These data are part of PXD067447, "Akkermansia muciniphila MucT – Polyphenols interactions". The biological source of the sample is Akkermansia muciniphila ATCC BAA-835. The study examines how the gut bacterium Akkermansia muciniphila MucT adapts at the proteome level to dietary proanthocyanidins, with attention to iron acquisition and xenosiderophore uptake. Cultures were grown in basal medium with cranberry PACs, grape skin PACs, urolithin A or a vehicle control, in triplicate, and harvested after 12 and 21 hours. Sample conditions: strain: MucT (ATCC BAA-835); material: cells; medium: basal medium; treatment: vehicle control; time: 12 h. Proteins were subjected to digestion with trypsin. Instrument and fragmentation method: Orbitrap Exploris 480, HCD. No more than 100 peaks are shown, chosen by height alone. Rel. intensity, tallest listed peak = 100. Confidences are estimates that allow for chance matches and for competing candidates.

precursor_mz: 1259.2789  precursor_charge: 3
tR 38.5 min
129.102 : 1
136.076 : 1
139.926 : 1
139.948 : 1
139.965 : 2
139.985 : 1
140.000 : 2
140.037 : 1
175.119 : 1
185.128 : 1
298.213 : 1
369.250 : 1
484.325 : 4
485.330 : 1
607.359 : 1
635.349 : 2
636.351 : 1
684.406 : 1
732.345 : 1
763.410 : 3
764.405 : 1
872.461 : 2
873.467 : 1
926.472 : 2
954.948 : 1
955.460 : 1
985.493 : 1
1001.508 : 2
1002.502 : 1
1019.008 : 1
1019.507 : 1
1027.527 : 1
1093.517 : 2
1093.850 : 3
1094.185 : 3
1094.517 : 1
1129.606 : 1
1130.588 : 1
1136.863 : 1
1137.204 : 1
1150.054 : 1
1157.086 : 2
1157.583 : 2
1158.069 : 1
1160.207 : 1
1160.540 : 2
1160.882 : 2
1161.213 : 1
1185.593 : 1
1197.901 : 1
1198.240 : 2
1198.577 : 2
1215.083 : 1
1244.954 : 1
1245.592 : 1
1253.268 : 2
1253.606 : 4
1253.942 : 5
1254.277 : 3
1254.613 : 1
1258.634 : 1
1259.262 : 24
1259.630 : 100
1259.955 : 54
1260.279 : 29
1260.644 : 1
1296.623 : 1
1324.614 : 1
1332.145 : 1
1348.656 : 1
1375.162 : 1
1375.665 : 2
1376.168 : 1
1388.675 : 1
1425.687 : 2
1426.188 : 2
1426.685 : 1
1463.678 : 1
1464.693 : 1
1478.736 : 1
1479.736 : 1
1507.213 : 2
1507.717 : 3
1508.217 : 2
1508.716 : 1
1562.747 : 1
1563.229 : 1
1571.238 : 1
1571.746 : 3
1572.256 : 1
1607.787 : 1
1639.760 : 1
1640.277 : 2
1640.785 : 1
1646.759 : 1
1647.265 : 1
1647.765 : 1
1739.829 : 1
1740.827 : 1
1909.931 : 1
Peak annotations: 175.119: y1 | 484.325: y4 | 684.406: y6 | 872.461: y8 | 1001.508: y9 | 1129.606: y10 | 1478.736: y13 | 1607.787: y14 | 954.948: y17++ | 1019.008: y18++ | 1157.086: y20++ | 1375.162: y24++ | 1425.687: y25++ | 1507.213: y26++ | 1571.238: y27++ | 1639.760: y28++ | 1160.207: y30+++ | 1197.901: y31+++ | 185.128: b2 | 298.213: b3 | 369.250: b4 | 635.349: b6 | 763.410: b7 | 926.472: b8 | 1027.527: b9 | 1185.593: b11 | 1348.656: b12 | 1463.678: b13 | 732.345: b13++ | 1739.829: b15 | 1646.759: b29++ | 1562.747: y27-NH3++ | 607.359: a6 | 1253.268: parent-H2O+++ | 1253.606: parent-NH3+++ | 136.076: Imm-Y | 485.330: y4 13C | 636.351: b6 13C | 873.467: y8 13C | 1019.507: y18++ 13C | 1157.583: y20++ 13C | 1160.540: y30+++ 13C | 1160.882: y30+++ 13C2 | 1161.213: y30+++ 13C3 | 1198.240: y31+++ 13C | 1198.577: y31+++ 13C2 | 1253.942: parent-NH3+++ 13C | 1254.277: parent-NH3+++ 13C2 | 1254.613: parent-NH3+++ 13C3 | 1375.665: y24++ 13C | 1376.168: y24++ 13C2 | 1426.188: y25++ 13C | 1426.685: y25++ 13C2 | 1464.693: b13 13C | 1479.736: y13 13C | 1507.717: y26++ 13C | 1508.217: y26++ 13C2 | 1508.716: y26++ 13C3 | 1571.746: y27++ 13C | 1572.256: y27++ 13C2 | 1647.265: b29++ 13C | 1647.765: b29++ 13C2 | 1740.827: b15 13C
First choice: ALLAEHQYTSAYDYLKTAEEGYEKEGMAEPLVR
Confidence in the match: 0.99
Mods: none
Molecular formula: C168H255N41O56S
Matched intensity: 28%
Backbone bonds with an ion: 21 of 32
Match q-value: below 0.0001
Source protein: Tetratricopeptide TPR_2 repeat protein (Amuc_1716, B2UMH8)
Protein positions: 149-181
Species: Akkermansia muciniphila
Measured neutral mass: 3774.815 Da